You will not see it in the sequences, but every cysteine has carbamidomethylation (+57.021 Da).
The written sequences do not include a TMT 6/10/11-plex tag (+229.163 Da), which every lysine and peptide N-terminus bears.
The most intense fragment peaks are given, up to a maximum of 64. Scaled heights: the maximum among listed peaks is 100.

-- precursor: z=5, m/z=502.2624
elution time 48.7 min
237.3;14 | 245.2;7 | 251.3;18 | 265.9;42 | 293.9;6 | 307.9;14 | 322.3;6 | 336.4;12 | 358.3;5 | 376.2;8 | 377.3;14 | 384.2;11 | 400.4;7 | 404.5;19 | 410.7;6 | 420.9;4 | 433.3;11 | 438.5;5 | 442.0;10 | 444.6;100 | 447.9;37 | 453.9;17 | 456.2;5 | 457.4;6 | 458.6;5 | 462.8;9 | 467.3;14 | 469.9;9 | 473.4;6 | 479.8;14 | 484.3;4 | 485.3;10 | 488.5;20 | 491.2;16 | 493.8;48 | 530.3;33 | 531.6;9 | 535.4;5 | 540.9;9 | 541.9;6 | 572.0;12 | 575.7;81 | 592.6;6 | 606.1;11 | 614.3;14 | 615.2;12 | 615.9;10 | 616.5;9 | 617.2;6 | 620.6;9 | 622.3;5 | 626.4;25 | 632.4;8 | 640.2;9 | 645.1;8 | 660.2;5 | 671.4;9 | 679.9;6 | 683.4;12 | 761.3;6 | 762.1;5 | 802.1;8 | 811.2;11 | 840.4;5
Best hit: SSPLGQNDNSEYVPM[+15.9949]LPGK 99%
Formula: C103[13C]8H177N25[15N]2O36S
Calculated mass: 2506.2779 Da
Intensity explained: 48%
Cleavages seen: 9 of 18
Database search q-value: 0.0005
Precursor neutral mass: 2506.276 Da
What each peak is: 265.9: y3^2; 358.3: y1-H2O; 433.3: y2; 444.6: y6^2; 473.4: a3; 493.8: y7^2; 530.3: y3; 572.0: b9^2; 575.7: y8^2; 614.3: b4; 626.4: y4-NH3; 640.2: y9^2; 671.4: b5; 679.9: b11^2; 683.4: y10^2; 811.2: b13^2

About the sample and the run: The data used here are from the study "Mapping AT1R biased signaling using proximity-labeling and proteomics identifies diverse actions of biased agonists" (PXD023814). Sample from Homo sapiens. The sample: material: cells (streptavidin-enriched proximity-labeled proteins); genotype: doxycycline-inducible AT1R-APEX overexpression; extract: biotin-streptavidin enrichment; method: TMT multiplexed labeling, Orbitrap. Protease used: trypsin. The fragmentation method was CID. Fragments were measured at unit resolution, so match them within 0.5 m/z.